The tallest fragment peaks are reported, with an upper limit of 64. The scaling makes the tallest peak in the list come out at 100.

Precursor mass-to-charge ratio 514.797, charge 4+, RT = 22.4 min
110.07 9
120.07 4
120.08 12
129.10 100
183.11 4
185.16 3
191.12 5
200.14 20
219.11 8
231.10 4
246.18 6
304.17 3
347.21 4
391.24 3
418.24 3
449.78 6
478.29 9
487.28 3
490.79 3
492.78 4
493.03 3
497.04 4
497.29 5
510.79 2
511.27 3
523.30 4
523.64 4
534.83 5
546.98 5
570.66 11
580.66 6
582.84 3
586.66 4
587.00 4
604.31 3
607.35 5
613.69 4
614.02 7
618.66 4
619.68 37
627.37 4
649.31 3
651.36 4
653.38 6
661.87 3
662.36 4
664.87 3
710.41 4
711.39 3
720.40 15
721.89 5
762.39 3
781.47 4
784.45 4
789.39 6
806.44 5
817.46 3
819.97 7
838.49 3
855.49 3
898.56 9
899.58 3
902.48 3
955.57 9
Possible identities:
#1 AKFAAKGEGQLGPAERAKKV (confident, 99%)
PTMs: none
Elemental formula: C91H154N28O26
Calculated mass: 2055.1589 Da
Explained intensity: 48%
From protein: Elongation factor 2 (EEF2, P13639)
Location: 234-253
Species: Homo sapiens
Annotated peaks: {"120.08": "imm F", "183.11": "b2-NH3", "191.12": "internal-FA-CO", "200.14": "b2", "219.11": "internal-FA", "246.18": "y2", "347.21": "b3", "418.24": "b4", "449.78": "y8++", "478.29": "y9++", "497.04": "y19++++", "497.29": "y19++++ 13C", "523.30": "y15+++", "523.64": "y15+++ 13C", "534.83": "y10++", "546.98": "y16+++", "570.66": "y17+++", "619.68": "y18+++", "627.37": "y12++", "653.38": "internal-PAERAK", "711.39": "y14-H2O++", "720.40": "y14++", "784.45": "y15++", "806.44": "b16++", "819.97": "y16++", "855.49": "y17++", "898.56": "y8", "955.57": "y9"}

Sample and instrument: Organisms in this study: Escherichia coli and Homo sapiens. The sample: strain: A549; material: cells. No protease was added before measurement. The peptide ions were fragmented by HCD; the mass spectrometer was Orbitrap Exploris 480.